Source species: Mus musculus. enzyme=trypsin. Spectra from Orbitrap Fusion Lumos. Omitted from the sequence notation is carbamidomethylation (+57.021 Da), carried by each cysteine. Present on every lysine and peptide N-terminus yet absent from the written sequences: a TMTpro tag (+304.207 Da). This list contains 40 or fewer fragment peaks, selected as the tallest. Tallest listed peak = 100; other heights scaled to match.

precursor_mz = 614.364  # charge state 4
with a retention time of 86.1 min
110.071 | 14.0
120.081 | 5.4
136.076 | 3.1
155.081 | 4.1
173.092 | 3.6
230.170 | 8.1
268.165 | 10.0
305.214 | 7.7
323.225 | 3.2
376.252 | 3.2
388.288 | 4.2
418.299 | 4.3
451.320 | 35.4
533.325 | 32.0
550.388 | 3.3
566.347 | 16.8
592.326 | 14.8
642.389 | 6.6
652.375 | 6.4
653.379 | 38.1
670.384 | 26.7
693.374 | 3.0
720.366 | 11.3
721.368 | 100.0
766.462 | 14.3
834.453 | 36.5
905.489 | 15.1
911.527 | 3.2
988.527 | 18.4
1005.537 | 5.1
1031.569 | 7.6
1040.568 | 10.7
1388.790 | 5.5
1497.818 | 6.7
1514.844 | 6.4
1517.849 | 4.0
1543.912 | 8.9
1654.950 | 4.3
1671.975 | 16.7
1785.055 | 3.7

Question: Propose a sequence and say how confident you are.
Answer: IDHLQEQLRPLEQVK
P(correct): 0.99

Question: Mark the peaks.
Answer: Imm-H (110.071); whole tag (305.214); b(1) (418.299); y(1) (451.320); b(2) (533.325); y(2) (550.388); a(3) (642.389); b(3)-H2O (652.375); b(3) (670.384); b(5) (911.527); b(6) (1040.568); b(10)-NH3 (1517.849); y(10) (1543.912); y(11)-NH3 (1654.950); y(11) (1671.975); y(12) (1785.055)
Apparently also in the isolation window: SEAELATALSDK (3+, m/z 615.02): y(2) (566.347); b(3) (592.326); y(3) (653.379); b(4) (721.368); y(4) (766.462); b(5) (834.453); b(6) (905.489)